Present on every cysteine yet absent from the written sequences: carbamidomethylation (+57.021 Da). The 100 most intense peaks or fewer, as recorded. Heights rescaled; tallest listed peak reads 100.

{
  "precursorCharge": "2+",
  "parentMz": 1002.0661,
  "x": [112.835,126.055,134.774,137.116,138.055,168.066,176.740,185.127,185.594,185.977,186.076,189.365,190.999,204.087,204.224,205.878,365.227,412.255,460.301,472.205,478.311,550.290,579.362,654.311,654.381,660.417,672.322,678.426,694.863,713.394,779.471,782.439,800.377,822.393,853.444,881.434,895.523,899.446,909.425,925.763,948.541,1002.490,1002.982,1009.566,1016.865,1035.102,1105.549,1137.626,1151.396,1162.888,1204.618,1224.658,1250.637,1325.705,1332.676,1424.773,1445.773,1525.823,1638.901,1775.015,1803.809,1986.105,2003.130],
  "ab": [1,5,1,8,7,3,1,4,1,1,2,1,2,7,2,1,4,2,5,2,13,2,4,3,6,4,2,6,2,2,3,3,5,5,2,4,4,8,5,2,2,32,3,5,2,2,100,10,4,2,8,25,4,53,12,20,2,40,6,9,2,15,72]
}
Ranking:
1. LDK[Label:13C(6)15N(2)]LTVTSQNLQLENLR[Label:13C(6)15N(4)] (prob. 99%)
Formula: C73[13C]12H149N19[15N]6O29 | Mass error: -0.1 ppm | Explained intensity: 52% | From protein: HLA class II histocompatibility antigen gamma chain (CD74, P04233) | Residues: 78-94 | Organism: Homo sapiens | Precursor neutral mass: 2002.118 Da
Ion assignments:
2003.130 p
1325.705 y11
1525.823 y13
1224.658 y10
1424.773 y12
478.311 b4
1137.626 y9
1775.015 y15
1638.901 y14
654.381 y5
678.426 b6
1009.566 y8
460.301 b4-H2O
579.362 b5
660.417 b6-H2O
365.227 b3
895.523 y7
185.127 y1
779.471 b7
782.439 y6
412.255 y3

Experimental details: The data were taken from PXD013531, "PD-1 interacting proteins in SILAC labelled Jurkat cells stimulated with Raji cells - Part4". This one is from Homo sapiens. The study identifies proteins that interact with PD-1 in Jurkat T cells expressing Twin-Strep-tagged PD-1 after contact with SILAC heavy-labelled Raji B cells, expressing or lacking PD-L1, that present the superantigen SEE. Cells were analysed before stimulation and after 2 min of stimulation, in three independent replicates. The protein sample was treated with trypsin for digestion. Recorded on Orbitrap Fusion Lumos. The peak lists were processed by MaxQuant, which moves fragments of known charge to their 1+ m/z.